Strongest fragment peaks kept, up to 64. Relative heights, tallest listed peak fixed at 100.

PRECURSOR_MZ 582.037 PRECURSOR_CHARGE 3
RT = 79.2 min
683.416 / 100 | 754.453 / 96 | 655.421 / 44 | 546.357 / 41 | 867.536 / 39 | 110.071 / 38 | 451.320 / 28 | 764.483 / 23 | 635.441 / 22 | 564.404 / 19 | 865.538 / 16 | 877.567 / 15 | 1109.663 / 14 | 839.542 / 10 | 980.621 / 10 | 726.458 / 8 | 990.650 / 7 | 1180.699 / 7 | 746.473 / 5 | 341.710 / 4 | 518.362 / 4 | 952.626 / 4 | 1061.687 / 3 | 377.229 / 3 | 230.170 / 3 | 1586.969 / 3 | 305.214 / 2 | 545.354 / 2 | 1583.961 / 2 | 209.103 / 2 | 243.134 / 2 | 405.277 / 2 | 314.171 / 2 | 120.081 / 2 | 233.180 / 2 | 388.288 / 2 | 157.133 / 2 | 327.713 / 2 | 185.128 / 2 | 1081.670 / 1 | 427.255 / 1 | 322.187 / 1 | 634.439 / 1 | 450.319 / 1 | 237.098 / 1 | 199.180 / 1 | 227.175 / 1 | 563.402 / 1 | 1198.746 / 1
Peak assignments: 110.071 [imm H], 157.133 [int. AL-CO], 185.128 [int. AL], 199.180 [int. LL-CO], 209.103 [int. HA], 227.175 [int. LL], 243.134 [int. LE], 305.214 [tag ion], 314.171 [int. LEA], 322.187 [int. LHA], 405.277 [a1], 427.255 [int. ALLE], 451.320 [y1], 518.362 [a2], 546.357 [b2], 564.404 [y2], 635.441 [y3], 655.421 [a3], 683.416 [b3], 726.458 [a4], 746.473 [y4-H2O], 754.453 [b4], 764.483 [y4], 839.542 [a5], 867.536 [b5], 877.567 [y5], 952.626 [a6], 980.621 [b6], 990.650 [y6], 1061.687 [y7], 1081.670 [a7], 1109.663 [b7], 1180.699 [b8], 1198.746 [y8]
Potential peptides:
- [TMTpro]-QLHALLEALK[TMTpro], probability 99%
Mods: a TMTpro tag on the N-terminus and a TMTpro tag on K10
Calculated mass: 1743.0904 Da
Explained intensity: 92%
Backbone bonds with an ion: 8 of 9
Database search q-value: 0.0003
Taxon: Rattus norvegicus
Measured neutral mass: 1743.089 Da
Order taken from the database: Q1-L2

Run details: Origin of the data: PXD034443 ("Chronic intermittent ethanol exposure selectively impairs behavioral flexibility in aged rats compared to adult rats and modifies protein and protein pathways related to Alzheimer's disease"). The sample under study is from Rattus norvegicus. Experimental condition: material: hippocampus; time: young adult (8 weeks old at start); tmt mix: ethanol gavage and water gavage rats; fraction: 20. Proteolysis: trypsin. Which instrument? Q Exactive HF.